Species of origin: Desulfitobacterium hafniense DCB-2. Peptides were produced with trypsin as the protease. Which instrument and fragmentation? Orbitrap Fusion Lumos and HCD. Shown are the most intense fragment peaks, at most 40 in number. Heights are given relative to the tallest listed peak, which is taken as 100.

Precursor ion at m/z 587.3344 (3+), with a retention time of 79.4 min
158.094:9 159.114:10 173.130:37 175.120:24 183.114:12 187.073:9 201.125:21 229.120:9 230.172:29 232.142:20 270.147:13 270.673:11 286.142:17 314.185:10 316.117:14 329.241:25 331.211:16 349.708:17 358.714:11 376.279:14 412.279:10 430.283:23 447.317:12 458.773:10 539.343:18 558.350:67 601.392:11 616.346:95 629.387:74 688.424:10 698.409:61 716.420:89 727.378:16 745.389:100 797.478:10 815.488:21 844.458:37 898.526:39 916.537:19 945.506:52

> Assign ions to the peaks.
745.389	y7
616.346	y6
716.420	b5
629.387	b4
558.350	b3
698.409	b5-H2O
945.506	y9
898.526	b7-H2O
844.458	y8
173.130	int VT-CO
230.172	whole tag
329.241	b1
175.120	y1
201.125	int VT
815.488	b6
232.142	y2
916.537	b7
286.142	int VEG
727.378	y7-H2O
331.211	y3
316.117	int EGE
183.114	int VT-H2O
601.392	a4
797.478	b6-H2O
688.424	a5
314.185	y3-NH3
412.279	b2-H2O
158.094	y1-NH3
229.120	int VE
187.073	int EG

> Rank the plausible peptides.
(+229.16)-VTQASVTVEGEVVGR
P(correct): 0.99

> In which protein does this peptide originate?
D-aminoacyl-tRNA deacylase (dtd, B8FQT8), residues 8 to 22.

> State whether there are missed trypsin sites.
No.

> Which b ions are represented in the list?
b1, b3, b4, b5, b6 and b7.

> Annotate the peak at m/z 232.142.
m/z 232.142 corresponds to y2, i.e. the last 2 residues (GR), charge 1+.